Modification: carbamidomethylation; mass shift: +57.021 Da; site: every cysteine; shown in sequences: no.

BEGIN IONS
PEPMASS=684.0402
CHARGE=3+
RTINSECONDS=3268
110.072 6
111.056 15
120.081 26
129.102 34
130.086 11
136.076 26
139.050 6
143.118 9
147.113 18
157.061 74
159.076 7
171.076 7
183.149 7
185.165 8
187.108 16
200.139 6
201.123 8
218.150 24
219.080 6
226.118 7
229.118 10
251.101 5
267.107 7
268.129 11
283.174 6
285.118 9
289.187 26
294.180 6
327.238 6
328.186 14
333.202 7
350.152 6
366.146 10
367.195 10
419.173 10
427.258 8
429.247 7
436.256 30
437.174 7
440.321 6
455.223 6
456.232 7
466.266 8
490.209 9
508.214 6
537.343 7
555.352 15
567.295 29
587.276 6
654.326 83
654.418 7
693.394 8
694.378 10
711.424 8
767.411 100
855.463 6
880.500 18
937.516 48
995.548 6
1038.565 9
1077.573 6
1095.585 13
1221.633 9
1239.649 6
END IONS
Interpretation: [+42.0106]-DKVVLDVGSGTGILSMFAAK
Match probability: 85%
Could also be: DK[+42.0106]VVLDVGSGTGILSMFAAK, 5%
Calculated monoisotopic mass: 2049.0816 Da
Protein match: Protein arginine N-methyltransferase 8 (PRMT8, Q9NR22)
Precursor neutral mass: 2049.099 Da
Order taken from the database: D1-V7, G8-S9
Peak identities, taking the likeliest candidate:
ion	m/z
y7	767.411
y6	654.326
y9	937.516
y1-H2O	129.102
y4	436.256
y5	567.295
y3	289.187
immonium F	120.081
y2	218.150
y8	880.500
y1	147.113
internal VLD	328.186
y11	1095.585
y1-NH3	130.086
b2-H2O	268.129
b6-H2O	694.378
b3-H2O	367.195
internal LD	229.118
internal SMF	366.146
y10	1038.565
y13-H2O	1221.633
b4-H2O	466.266
y2-NH3	201.123
internal VVLD	427.258
internal GT	159.076
y2-H2O	200.139
internal MFA	350.152
y11-H2O	1077.573
internal KVV	327.238
internal KVVL	440.321
internal SM	219.080
y13	1239.649

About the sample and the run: Sample species: Homo sapiens. Proteins were proteolysed with trypsin. The spectra were recorded with HCD fragmentation.